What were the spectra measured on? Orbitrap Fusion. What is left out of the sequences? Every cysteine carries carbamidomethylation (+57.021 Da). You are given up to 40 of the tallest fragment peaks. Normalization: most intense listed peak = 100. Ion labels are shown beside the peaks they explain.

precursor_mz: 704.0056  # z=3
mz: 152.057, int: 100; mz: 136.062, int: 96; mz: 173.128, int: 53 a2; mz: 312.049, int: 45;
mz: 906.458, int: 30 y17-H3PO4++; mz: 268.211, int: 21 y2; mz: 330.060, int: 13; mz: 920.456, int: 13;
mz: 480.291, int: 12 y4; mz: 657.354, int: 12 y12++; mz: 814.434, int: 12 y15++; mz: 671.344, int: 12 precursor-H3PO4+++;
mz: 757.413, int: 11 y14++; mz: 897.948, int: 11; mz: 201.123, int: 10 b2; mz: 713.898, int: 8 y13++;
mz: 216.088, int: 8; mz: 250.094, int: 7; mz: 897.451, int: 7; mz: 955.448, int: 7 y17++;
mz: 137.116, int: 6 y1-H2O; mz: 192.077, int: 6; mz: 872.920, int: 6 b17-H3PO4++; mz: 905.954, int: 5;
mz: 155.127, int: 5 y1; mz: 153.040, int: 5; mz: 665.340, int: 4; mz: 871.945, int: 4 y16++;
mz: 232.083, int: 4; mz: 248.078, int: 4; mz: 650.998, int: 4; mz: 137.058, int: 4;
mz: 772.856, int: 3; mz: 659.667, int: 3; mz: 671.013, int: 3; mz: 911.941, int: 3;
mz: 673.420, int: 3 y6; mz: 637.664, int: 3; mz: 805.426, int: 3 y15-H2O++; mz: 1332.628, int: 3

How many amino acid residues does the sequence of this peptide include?
A total of 19 residues.

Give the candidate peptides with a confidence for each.
1. TVS[+79.9663]DNSLSNSR[+10.0083]GEGK[+8.0142]PDLK[+8.0142], high

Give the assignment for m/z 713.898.
m/z 713.898: y13++, the last 13 residues (LSNSRGEGKPDLK), charge 2+.